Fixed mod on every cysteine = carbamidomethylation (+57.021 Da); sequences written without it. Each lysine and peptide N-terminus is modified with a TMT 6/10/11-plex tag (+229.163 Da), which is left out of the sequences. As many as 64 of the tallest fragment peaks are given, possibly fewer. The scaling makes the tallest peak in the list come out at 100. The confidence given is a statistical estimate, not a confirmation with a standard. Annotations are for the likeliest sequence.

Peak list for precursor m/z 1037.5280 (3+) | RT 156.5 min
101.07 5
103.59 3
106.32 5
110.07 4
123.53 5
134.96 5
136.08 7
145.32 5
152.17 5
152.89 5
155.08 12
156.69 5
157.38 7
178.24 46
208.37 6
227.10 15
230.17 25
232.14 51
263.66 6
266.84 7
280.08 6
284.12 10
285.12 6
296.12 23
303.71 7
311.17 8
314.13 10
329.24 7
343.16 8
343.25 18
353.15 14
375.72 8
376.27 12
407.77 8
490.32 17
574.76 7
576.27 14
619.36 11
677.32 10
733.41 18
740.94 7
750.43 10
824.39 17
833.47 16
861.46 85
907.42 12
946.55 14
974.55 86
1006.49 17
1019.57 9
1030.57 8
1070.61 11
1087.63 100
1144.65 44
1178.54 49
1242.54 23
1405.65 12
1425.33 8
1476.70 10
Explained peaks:
  232.14 y2
  576.27 y6
  677.32 y7
  824.39 y8
  1242.54 y12
  343.25 b1
  490.32 b2
  619.36 b3
  733.41 b4
  861.46 b5
  974.55 b6
  1087.63 b7
  1144.65 b8
  907.42 y9-CH4SO
  1006.49 y10-CH4SO
  1178.54 y12-CH4SO
  1476.70 y15-CH4SO
  1070.61 b7-NH3
  833.47 a5
  946.55 a6
  155.08 internal GP
  227.10 internal PE
  284.12 internal GPE
  296.12 internal PES-H2O
  314.13 internal PES
  101.07 imm Q
  230.17 whole tag
Match: LFENQLIGPESIANIGDVM(ox)FTGTADGR - near certain, 99%
Error: +0.9 ppm
Matched intensity: 73%
Cleavages seen: 13 of 26
Protein: Adipocyte plasma membrane-associated protein (APMAP, A0ABI7VY13)
Taxon: Felis catus
Residues whose order the peaks leave open: P9-I15, G16-M19, G22-D25, G26-R27

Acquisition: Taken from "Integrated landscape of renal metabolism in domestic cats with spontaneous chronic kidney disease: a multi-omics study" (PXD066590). The sample comes from Felis catus. The protein sample was treated with trypsin for digestion. Source instrument: Orbitrap Fusion Lumos.